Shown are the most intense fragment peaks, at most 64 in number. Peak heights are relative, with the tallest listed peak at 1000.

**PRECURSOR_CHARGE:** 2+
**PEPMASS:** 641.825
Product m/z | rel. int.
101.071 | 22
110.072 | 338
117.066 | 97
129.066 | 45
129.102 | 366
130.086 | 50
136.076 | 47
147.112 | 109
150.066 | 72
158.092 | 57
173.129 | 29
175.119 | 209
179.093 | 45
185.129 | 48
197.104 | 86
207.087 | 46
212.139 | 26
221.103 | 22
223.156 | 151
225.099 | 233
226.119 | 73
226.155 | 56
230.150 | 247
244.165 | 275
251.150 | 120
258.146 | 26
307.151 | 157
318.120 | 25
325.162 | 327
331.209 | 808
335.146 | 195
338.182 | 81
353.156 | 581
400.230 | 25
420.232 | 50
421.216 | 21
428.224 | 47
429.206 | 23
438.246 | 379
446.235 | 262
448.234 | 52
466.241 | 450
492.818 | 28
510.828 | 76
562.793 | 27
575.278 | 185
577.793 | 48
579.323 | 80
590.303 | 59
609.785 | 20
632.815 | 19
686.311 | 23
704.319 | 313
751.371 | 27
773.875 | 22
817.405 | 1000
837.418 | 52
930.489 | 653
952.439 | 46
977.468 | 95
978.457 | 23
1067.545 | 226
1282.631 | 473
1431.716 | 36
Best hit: GASHIIEEN[Deamidated]GVR (almost certain, 99%)
Modifications: deamidation on N9 | Theoretical neutral mass: 1281.6313 Da | Explained intensity: 76% | Cleavages seen: 9 of 11 | Observed mass: 1281.635 Da | Order not fixed by the main ion series: G1-A2, G10-V11
Fragment ions:
| m/z | ion |
|---|---|
| 101.071 | a2 |
| 110.072 | imm H |
| 129.066 | b2 |
| 158.092 | y1-NH3 |
| 175.119 | y1 |
| 197.104 | internal SH-CO |
| 207.087 | internal SH-H2O |
| 223.156 | internal HI-CO |
| 225.099 | internal SH |
| 251.150 | internal HI |
| 325.162 | a4 |
| 331.209 | y3 |
| 335.146 | b4-H2O |
| 338.182 | internal SHI |
| 353.156 | b4 |
| 428.224 | y4-H2O |
| 429.206 | y4-NH3 |
| 438.246 | a5 |
| 446.235 | y4 |
| 448.234 | b5-H2O |
| 466.241 | b5 |
| 575.278 | y5 |
| 577.793 | y10++ |
| 579.323 | b6 |
| 632.815 | prec-H2O++ |
| 686.311 | y6-H2O |
| 704.319 | y6 |
| 817.405 | y7 |
| 930.489 | y8 |
| 952.439 | b9 |
| 1067.545 | y9 |
| 1282.631 | prec |

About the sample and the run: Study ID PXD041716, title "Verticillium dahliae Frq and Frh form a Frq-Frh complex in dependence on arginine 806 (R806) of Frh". The sample material stems from Verticillium dahliae JR2. Conditions of this sample: strain: JR2; material: mycelium; medium: simulated xylem medium; time: 2 days; extract: GFP pull-down eluate. Proteins were cut into peptides with trypsin. What were the spectra measured on? Q Exactive HF. Note that fragments of known charge are reported as if singly charged.